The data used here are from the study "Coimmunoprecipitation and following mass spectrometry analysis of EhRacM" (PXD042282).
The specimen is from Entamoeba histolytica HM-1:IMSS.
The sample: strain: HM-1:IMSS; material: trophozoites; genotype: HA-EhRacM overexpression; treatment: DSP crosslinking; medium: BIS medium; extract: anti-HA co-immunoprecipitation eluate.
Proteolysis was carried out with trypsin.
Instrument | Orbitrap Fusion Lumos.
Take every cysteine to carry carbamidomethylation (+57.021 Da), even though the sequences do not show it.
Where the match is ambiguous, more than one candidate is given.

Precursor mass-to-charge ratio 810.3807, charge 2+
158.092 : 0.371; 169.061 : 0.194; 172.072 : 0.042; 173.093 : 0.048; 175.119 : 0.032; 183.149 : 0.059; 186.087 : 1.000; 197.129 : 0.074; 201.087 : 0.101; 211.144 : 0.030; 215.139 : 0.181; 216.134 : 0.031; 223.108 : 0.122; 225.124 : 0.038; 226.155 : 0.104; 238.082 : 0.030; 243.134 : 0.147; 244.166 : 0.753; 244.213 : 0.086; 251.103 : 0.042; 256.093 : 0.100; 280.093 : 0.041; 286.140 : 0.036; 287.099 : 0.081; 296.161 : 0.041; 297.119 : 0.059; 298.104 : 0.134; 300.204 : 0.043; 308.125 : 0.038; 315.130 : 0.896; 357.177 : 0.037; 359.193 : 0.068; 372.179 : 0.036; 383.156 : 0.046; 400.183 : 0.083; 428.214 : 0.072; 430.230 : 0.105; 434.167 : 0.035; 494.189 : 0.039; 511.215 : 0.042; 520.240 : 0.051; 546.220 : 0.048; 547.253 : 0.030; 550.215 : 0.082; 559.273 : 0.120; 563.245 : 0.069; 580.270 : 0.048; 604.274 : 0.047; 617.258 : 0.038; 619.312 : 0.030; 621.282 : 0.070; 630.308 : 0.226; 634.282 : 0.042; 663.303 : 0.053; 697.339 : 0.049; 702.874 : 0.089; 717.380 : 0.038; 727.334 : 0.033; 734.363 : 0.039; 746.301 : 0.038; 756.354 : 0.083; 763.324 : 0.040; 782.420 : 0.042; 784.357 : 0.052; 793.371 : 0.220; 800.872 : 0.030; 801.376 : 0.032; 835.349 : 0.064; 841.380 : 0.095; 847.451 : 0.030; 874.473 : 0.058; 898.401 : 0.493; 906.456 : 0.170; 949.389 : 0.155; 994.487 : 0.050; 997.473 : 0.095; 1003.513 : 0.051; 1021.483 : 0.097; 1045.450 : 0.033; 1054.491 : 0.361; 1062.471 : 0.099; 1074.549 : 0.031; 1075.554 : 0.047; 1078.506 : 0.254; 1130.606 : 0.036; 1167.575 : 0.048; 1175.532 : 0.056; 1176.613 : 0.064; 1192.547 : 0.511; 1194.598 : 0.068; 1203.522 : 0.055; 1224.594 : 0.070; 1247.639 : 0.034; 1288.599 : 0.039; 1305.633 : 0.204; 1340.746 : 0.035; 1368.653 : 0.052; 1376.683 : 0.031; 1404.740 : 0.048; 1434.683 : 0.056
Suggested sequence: NAEINGDLYAEADPK
Estimated confidence: secure, 99%
PTMs: none
Precursor mass error: -0.4 ppm
Intensity explained: 60%
Residues whose order the peaks leave open: N1-A2, P14-K15
Fragment annotation: 158.092 a2+, 169.061 b2-NH3+, 172.072 internal NG, 173.093 internal AE-CO, 186.087 b2+, 201.087 internal AE, 215.139 internal EI-CO, 225.124 internal EI-H2O, 226.155 y2-H2O+, 243.134 internal EI, 244.166 y2+, 286.140 internal GDL, 287.099 internal NGD, 297.119 b3-H2O+, 298.104 b3-NH3+, 315.130 b3+, 357.177 internal EIN, 359.193 y3+, 400.183 internal INGD, 428.214 b4+, 430.230 y4+, 559.273 y5+, 630.308 y6+, 793.371 y7+, 801.376 p-H2O++, 906.456 y8+, 1021.483 y9+, 1078.506 y10+, 1175.532 y11-NH3+, 1192.547 y11+, 1288.599 y12-NH3+, 1305.633 y12+, 1434.683 y13+